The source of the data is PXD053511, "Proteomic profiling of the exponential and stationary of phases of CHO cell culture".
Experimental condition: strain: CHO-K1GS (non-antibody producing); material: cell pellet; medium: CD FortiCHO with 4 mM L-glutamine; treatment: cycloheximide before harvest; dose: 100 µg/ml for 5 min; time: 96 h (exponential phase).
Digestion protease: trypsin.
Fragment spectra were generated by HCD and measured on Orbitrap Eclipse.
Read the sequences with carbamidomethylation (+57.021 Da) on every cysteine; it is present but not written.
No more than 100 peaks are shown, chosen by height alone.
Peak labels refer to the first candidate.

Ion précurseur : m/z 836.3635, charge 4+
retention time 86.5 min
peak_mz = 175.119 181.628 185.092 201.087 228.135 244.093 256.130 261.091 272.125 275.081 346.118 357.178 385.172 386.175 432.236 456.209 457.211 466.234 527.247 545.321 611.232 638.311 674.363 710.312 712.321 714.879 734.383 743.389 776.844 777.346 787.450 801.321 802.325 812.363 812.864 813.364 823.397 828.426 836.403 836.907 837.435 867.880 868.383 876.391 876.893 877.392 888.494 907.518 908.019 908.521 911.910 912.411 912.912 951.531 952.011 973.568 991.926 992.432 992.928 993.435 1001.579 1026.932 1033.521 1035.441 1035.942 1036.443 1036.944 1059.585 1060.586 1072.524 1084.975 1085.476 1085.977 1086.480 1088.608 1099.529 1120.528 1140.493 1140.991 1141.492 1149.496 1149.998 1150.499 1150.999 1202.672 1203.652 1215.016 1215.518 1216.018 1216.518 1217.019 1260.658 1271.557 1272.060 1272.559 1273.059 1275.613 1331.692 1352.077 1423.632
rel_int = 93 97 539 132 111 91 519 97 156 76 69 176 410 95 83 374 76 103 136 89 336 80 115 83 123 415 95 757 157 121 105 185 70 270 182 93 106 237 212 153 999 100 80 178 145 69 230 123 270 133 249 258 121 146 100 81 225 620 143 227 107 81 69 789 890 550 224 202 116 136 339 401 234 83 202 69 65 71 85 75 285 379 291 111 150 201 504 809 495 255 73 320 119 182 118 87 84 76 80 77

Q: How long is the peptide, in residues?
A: 31 residues long.

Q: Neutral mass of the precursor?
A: Neutral mass = 4 × (m/z − 1.00728) = 3341.425 Da.

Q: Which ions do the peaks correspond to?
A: b2 (185.09), internal AE (201.09), a3 (228.14), b3 (256.13), internal ME (261.09), internal AAE (272.13), internal NC (275.08), internal ANC (346.12), a4 (357.18), b4 (385.17), b4+i (386.18), b5 (456.21), b5+i (457.21), y4 (466.23), b6 (527.25), y13^2 (712.32), y14^2 (776.84), y14^2+i (777.35), b8 (801.32), b8+i (802.33), y15^2 (812.36), y15^2+i (812.86), y15^2+2i (813.36), y16-NH3^2 (867.88), y16-NH3^2+i (868.38), y16^2 (876.39), y16^2+i (876.89), y16^2+2i (877.39), y17^2 (911.91), y17^2+i (912.41), y17^2+2i (912.91), y18^2 (991.93), y9 (992.43), y9+i (993.44), y19-NH3^2 (1026.93), y19^2 (1035.44), y19^2+i (1035.94), y19^2+2i (1036.44), y19^2+3i (1036.94), y20^2 (1084.98), y20^2+i (1085.48), y20^2+2i (1085.98), y20^2+3i (1086.48), y10 (1120.53), y21-H2O^2 (1140.49), y21-H2O^2+i (1140.99), y21-H2O^2+2i (1141.49), y21^2 (1149.50), y21^2+i (1150.00), y21^2+2i (1150.50), y21^2+3i (1151.00), y22^2 (1215.02), y22^2+i (1215.52), y22^2+2i (1216.02), y22^2+3i (1216.52), y23^2 (1271.56), y23^2+i (1272.06), y23^2+2i (1272.56), y23^2+3i (1273.06), y13 (1423.63)

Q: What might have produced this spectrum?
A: {"[+42.0106]-AAAEAANCIMEVSCAQAESSEKPNAEDMTSK": "99%"}

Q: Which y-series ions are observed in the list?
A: y4, y9, y10, y13, y14, y15, y16, y17, y18, y19, y20, y21, y22 and y23.

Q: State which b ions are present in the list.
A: b2, b3, b4, b5, b6 and b8.

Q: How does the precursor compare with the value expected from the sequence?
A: Theoretical m/z = 836.3612, thus error = +2.8 ppm.

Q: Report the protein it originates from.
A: type I protein arginine methyltransferase (Prmt1, G3IHC7), residues 2 to 32.